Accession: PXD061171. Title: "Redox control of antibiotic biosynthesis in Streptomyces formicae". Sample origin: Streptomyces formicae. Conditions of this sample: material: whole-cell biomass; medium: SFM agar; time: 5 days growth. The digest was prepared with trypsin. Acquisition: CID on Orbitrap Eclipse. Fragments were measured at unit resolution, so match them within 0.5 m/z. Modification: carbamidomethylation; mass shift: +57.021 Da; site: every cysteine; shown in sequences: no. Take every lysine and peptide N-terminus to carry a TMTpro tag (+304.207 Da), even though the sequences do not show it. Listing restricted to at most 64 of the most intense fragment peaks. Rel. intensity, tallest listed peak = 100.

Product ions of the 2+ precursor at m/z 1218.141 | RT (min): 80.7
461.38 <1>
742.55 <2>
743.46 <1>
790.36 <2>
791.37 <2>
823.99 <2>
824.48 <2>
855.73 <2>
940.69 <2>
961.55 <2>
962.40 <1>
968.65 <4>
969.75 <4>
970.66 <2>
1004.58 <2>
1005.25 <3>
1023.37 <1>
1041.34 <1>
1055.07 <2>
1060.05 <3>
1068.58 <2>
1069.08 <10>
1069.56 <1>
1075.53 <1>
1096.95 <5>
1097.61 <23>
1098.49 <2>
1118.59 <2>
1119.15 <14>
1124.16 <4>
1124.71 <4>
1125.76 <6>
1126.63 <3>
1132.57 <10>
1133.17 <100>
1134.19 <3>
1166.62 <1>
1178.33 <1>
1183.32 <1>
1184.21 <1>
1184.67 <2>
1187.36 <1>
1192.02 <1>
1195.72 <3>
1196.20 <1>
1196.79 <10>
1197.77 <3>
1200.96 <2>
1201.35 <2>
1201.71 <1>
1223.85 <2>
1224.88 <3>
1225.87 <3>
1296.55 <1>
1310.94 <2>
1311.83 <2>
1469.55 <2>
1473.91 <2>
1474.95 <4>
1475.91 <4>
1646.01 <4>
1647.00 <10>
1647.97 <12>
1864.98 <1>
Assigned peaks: 742.55 b4, 968.65 b6 +LI, 1124.71 b8 +GV, 1646.01 b13, 1132.57 b20(2+), 1195.72 a9
Suggested sequence: RAPILIGVVSYGDGCGSQGAPG
Reliability: 90%
Elemental formula: C99[13C]7H172N28[15N]2O33S | Theoretical neutral mass: 2434.2599 Da | Cleavages seen: 5 of 21 | From protein: Secreted trypsin-like serine protease (KY5_4673c, A0A291QDB6) | Species: Streptomyces formicae | Stretches of unproven order: R1-I4, G7-V8, V9-D13, G14-A20, P21-G22